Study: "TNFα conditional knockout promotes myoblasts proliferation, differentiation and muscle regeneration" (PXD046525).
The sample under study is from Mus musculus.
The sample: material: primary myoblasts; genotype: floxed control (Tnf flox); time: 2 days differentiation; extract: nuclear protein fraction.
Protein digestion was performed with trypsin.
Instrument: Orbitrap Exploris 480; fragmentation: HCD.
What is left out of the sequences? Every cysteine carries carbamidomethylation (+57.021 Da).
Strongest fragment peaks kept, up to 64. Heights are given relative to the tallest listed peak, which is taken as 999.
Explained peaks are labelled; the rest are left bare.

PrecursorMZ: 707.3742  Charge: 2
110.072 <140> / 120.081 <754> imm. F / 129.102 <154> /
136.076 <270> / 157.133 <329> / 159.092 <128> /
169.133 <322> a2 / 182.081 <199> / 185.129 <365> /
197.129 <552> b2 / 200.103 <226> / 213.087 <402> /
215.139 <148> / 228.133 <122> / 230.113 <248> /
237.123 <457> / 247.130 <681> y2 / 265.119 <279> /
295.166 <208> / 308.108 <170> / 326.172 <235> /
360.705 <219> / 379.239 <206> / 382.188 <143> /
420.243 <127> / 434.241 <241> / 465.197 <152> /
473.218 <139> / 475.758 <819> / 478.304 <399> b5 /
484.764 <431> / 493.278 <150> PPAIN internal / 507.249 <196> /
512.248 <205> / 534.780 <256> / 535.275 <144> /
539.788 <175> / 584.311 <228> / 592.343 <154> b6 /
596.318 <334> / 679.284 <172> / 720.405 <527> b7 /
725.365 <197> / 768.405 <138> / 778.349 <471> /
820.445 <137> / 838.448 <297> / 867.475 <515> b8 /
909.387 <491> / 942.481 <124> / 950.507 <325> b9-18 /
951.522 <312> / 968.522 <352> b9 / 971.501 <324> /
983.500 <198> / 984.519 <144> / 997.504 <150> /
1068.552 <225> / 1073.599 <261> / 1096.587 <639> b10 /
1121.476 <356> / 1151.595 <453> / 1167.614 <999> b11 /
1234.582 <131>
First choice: VPPAINQFTQALD
Assignment confidence: probable
Mods: none; Monoisotopic mass: 1412.7300 Da; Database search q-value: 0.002; Neutral mass: 1412.734 Da; Cleavage: one end was not made by the enzyme